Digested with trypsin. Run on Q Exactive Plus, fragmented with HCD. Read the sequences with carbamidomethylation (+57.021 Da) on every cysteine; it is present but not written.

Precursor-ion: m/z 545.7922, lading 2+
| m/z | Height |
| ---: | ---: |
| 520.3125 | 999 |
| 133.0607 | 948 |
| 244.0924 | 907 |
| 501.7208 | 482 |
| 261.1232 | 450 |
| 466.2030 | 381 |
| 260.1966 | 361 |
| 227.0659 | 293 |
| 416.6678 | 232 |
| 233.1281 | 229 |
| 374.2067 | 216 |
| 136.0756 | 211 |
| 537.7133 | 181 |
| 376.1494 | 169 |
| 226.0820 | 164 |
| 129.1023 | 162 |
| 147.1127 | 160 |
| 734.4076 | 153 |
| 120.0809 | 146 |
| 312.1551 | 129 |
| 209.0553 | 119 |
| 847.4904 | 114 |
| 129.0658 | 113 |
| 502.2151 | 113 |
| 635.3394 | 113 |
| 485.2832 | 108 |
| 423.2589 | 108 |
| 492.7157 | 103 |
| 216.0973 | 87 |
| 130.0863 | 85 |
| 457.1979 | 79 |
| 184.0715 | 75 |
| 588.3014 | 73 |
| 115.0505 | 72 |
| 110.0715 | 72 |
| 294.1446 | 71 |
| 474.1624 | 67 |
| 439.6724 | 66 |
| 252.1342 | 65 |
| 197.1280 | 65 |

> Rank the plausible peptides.
DQIVDPYLK
Confidence: 99%
Also possible: nothing close

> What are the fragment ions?
y1-18 129.1023, y1-17 130.0863, immonium Y 136.0756, y1 147.1127, a2 216.0973, b2-18 226.0820, b2-17 227.0659, int(PY-28) 233.1281, b2 244.0924, y2 260.1966, int(PY) 261.1232, int(VDP) 312.1551, int(PYL) 374.2067, int(DPY) 376.1494, y3 423.2589, y4 520.3125, y5 635.3394, y6 734.4076, y7 847.4904